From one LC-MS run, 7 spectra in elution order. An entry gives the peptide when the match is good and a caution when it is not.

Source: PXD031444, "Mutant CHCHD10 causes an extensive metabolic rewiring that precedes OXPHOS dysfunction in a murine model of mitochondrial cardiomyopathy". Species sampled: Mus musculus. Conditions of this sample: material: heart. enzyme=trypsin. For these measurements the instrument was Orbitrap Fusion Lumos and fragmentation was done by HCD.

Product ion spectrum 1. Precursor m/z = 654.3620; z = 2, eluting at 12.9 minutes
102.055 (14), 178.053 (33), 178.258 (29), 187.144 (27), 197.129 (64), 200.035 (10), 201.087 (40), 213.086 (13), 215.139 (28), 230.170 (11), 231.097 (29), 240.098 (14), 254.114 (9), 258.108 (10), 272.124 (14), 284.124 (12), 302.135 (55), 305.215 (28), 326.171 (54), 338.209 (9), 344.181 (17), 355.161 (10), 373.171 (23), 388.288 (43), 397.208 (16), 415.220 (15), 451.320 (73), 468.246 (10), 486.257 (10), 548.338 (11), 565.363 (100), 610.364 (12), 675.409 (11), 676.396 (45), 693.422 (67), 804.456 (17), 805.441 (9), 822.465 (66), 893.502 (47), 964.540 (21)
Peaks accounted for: 451.320 (y_1+ +K[TMTpro]) | 565.363 (y_2+ +N) | 693.422 (y_3+ +Q) | 822.465 (y_4+ +E) | 893.502 (y_5+ +A) | 964.540 (y_6+ +A) | 215.139 (b_2+ +LT) | 344.181 (b_3+ +E) | 415.220 (b_4+ +A) | 486.257 (b_5+ +A) | 548.338 (y_2-NH3+) | 675.409 (y_3-H2O+) | 676.396 (y_3-NH3+) | 804.456 (y_4-H2O+) | 805.441 (y_4-NH3+) | 197.129 (b_2-H2O+) | 326.171 (b_3-H2O+) | 397.208 (b_4-H2O+) | 468.246 (b_5-H2O+) | 187.144 (a_2+) | 201.087 (int. EA) | 213.086 (int. TE-H2O) | 231.097 (int. TE) | 240.098 (int. EQ-H2O) | 254.114 (int. EAA-H2O) | 258.108 (int. EQ) | 272.124 (int. EAA) | 284.124 (int. TEA-H2O) | 302.135 (int. TEA) | 373.171 (int. TEAA) | 102.055 (Imm-E) | 305.215 (cleaved tag)
Interpretation: LTEAAEQNK[TMTpro] [99%]
Mods: a TMTpro tag on K9
Theoretical neutral mass: 1306.7053 Da
Bond coverage: 7 of 8
From protein: Neurofilament medium polypeptide (Nefm, P08553)
Precursor neutral mass: 1306.709 Da

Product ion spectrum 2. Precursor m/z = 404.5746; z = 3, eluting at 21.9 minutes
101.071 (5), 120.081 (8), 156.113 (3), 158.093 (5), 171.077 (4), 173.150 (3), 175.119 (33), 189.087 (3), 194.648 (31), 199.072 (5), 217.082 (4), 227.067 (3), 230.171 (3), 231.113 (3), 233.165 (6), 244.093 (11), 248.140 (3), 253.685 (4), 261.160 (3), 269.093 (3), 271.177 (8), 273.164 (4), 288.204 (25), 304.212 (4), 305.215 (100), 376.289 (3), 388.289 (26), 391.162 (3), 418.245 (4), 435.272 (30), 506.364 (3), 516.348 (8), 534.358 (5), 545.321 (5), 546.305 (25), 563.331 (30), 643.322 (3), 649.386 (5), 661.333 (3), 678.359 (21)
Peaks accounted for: 175.119 (y_1+ +R) | 288.204 (y_2+ +L) | 435.272 (y_3+ +F) | 563.331 (y_4+ +Q) | 678.359 (y_5+ +D) | 534.358 (b_2+ +[TMTpro]-KT) | 649.386 (b_3+ +D) | 158.093 (y_1-NH3+) | 271.177 (y_2-NH3+) | 418.245 (y_3-NH3+) | 545.321 (y_4-H2O+) | 546.305 (y_4-NH3+) | 661.333 (y_5-NH3+) | 516.348 (b_2-H2O+) | 506.364 (a_2+) | 189.087 (int. TD-CO) | 199.072 (int. TD-H2O) | 217.082 (int. TD) | 233.165 (int. FL-CO) | 244.093 (int. DQ) | 261.160 (int. FL) | 391.162 (int. DQF) | 101.071 (Imm-Q) | 120.081 (Imm-F) | 305.215 (cleaved tag)
Interpretation: [TMTpro]-KTDQFLR [55%]; K[TMTpro]TDQFLR [35%]
From protein: Ubiquinone biosynthesis protein COQ9, mitochondrial (Coq9, Q8K1Z0)
Precursor neutral mass: 1210.702 Da

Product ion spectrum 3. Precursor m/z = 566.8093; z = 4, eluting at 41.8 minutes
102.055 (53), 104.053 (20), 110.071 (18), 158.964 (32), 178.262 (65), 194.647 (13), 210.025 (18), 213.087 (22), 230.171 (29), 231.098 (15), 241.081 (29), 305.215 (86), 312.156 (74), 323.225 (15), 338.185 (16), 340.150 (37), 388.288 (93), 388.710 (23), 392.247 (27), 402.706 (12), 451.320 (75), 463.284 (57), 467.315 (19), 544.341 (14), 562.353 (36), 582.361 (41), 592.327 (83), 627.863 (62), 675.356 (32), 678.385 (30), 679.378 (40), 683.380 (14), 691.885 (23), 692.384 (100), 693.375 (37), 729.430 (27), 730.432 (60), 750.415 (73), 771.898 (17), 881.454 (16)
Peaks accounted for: 451.320 (y_1+ +K[TMTpro]) | 582.361 (y_2+ +M) | 679.378 (y_3+ +N[Ammonia-loss]) | 750.415 (y_4+ +A) | 881.454 (y_5+ +M) | 392.247 (b_1+ +[TMTpro]-S) | 463.284 (b_2+ +A) | 592.327 (b_3+ +E) | 693.375 (b_4+ +T) | 627.863 (b_6++ +EK[TMTpro]) | 692.384 (b_7++ +E) | 683.380 (b_7-H2O++) | 213.087 (int. ET-H2O) | 231.098 (int. ET) | 544.341 (int. EK[TMTpro]-H2O) | 562.353 (int. EK[TMTpro]) | 102.055 (Imm-E) | 104.053 (Imm-M) | 305.215 (cleaved tag)
Interpretation: [TMTpro]-SAETEK[TMTpro]EMAN[Ammonia-loss]MK[TMTpro] [75%]
Precursor neutral mass: 2263.208 Da

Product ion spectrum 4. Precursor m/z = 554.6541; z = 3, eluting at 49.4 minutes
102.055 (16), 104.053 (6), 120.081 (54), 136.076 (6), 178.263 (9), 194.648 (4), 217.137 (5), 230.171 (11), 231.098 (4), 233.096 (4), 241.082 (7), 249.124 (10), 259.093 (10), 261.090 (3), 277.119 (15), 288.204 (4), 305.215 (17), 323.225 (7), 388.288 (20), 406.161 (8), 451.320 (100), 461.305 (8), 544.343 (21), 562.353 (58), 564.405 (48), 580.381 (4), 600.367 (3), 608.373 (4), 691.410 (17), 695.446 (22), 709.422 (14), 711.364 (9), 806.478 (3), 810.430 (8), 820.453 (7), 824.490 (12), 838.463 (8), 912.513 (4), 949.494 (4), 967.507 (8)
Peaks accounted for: 451.320 (y_1+ +K[TMTpro]) | 564.405 (y_2+ +I) | 695.446 (y_3+ +M) | 824.490 (y_4+ +E) | 562.353 (b_2+ +EK[TMTpro]) | 709.422 (b_3+ +F) | 838.463 (b_4+ +E) | 967.507 (b_5+ +E) | 806.478 (y_4-H2O+) | 544.343 (b_2-H2O+) | 691.410 (b_3-H2O+) | 820.453 (b_4-H2O+) | 949.494 (b_5-H2O+) | 102.055 (a_1+) | 231.098 (int. EE-CO) | 233.096 (int. EM-CO) | 241.082 (int. EE-H2O) | 249.124 (int. FE-CO) | 259.093 (int. EE) | 261.090 (int. EM) | 277.119 (int. FE) | 406.161 (int. FEE) | 580.381 (int. K[TMTpro]F) | 104.053 (Imm-M) | 120.081 (Imm-F) | 305.215 (cleaved tag)
Interpretation: EK[TMTpro]FEEMIK[TMTpro] [99%]
Mods: a TMTpro tag on K2 and a TMTpro tag on K8
Theoretical neutral mass: 1660.9355 Da
Bond coverage: 6 of 7
From protein: T-complex protein 1 subunit epsilon (Cct5, P80316)
Precursor neutral mass: 1660.940 Da

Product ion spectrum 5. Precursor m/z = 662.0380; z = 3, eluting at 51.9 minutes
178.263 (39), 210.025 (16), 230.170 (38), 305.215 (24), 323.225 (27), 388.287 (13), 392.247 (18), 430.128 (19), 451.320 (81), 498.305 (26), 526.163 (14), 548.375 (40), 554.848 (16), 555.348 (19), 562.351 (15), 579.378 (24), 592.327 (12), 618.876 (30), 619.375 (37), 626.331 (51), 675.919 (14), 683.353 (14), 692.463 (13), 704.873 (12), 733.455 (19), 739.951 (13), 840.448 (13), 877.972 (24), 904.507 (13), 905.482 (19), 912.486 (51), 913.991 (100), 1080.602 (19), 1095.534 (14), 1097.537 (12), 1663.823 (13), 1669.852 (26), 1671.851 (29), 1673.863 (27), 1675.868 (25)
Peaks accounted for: 451.320 (y_1+ +K[TMTpro]) | 548.375 (y_2+ +P) | 733.455 (y_4+ +NA) | 1080.602 (y_7+ +PLD[Cation:Na]) | 392.247 (b_1+ +[TMTpro]-S) | 592.327 (b_3+ +EA) | 904.507 (b_7+) | 305.215 (cleaved tag)
Interpretation: [TMTpro]-SEALAGAPLDNAPK[TMTpro], carrying a sodium ion in place of a proton (+21.982 Da) at an undetermined site [40%]
Precursor neutral mass: 1983.092 Da

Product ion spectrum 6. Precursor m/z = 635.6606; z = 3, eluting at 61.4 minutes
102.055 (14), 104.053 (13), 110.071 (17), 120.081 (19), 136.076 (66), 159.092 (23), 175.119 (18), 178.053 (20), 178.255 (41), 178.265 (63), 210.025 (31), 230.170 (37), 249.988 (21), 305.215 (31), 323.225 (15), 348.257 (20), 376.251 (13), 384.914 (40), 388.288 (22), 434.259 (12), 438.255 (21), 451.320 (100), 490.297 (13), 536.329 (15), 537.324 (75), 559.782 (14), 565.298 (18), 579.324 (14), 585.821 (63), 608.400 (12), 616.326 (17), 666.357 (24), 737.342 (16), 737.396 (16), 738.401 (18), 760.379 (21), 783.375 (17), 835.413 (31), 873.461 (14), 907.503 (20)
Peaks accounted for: 175.119 (y_1+ +R) | 579.324 (y_5+) | 666.357 (y_6+ +S) | 737.396 (y_7+ +A) | 907.503 (y_9+ +GL) | 376.251 (b_1+ +[TMTpro]-A) | 490.297 (b_2+ +N) | 835.413 (b_5+ +N[Deamidated]TE) | 348.257 (a_1+) | 102.055 (Imm-E) | 120.081 (Imm-F) | 136.076 (Imm-Y) | 305.215 (cleaved tag)
Interpretation: [TMTpro]-ANN[Deamidated]TEYGLASGVFTR [90%]
Mods: a TMTpro tag on the N-terminus and deamidation on N3
Theoretical neutral mass: 1903.9600 Da
Bond coverage: 8 of 14
From protein: Mitochondrial 10-formyltetrahydrofolate dehydrogenase (Aldh1l2, Q8K009)
Precursor neutral mass: 1903.960 Da

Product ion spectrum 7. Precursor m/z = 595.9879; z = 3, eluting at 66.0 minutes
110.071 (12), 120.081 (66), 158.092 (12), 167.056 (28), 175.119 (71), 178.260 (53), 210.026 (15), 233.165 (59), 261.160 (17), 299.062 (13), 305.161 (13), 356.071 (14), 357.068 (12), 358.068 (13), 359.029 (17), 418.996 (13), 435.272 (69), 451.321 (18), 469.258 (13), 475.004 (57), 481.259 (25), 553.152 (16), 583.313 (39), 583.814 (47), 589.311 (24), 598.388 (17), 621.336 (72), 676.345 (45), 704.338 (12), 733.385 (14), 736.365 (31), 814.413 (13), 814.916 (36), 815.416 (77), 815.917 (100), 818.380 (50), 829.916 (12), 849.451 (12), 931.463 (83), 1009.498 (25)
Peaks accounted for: 175.119 (y_1+ +R) | 435.272 (y_3+ +LF) | 621.336 (y_5+ +AD) | 736.365 (y_6+ +N[Deamidated]) | 849.451 (y_7+ +L) | 469.258 (b_5++) | 583.313 (b_7++ +LN[Deamidated]) | 676.345 (b_9++ +AD) | 158.092 (y_1-NH3+) | 305.161 (y_2-NH3+) | 120.081 (Imm-F) | 583.814 (b_7++ M+1)
Interpretation: [TMTpro]-ARFEELN[Deamidated]ADLFR [85%]
Mods: a TMTpro tag on the N-terminus and deamidation on N7
Theoretical neutral mass: 1784.9382 Da
Bond coverage: 5 of 11
Precursor neutral mass: 1784.942 Da